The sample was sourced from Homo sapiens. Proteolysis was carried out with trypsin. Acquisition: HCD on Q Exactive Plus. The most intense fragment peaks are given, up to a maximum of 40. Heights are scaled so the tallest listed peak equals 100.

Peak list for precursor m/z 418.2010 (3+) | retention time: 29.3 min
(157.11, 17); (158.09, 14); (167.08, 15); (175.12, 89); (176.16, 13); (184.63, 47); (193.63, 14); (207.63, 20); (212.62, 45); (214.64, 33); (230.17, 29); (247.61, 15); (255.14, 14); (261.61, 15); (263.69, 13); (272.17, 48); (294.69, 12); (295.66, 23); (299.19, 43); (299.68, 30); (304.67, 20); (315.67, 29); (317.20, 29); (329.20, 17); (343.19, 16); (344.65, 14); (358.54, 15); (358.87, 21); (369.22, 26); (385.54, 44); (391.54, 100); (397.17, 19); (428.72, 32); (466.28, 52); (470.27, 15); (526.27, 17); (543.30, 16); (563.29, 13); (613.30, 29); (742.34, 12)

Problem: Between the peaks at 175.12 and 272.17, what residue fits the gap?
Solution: The residue mass of proline (P) is 97.05, which matches the gap of 97.05.

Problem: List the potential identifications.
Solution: [TMT6plex]-S[Phospho]PESDRPR
Estimated confidence: very strong, 99%

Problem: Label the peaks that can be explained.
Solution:
y1	175.12
y2	272.17
y3++	214.64
y4	543.30
y5++	315.67
y7++	428.72
b1	397.17
y1-H2O	157.11
y1-NH3	158.09
y2-NH3	255.14
y4-NH3	526.27
y5-NH3	613.30
y6-NH3	742.34
parent-H3PO4+++	385.54
intact tag	230.17

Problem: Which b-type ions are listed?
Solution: b1.

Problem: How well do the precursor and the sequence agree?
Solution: Theoretical m/z 418.2010; mass error 0.0 ppm.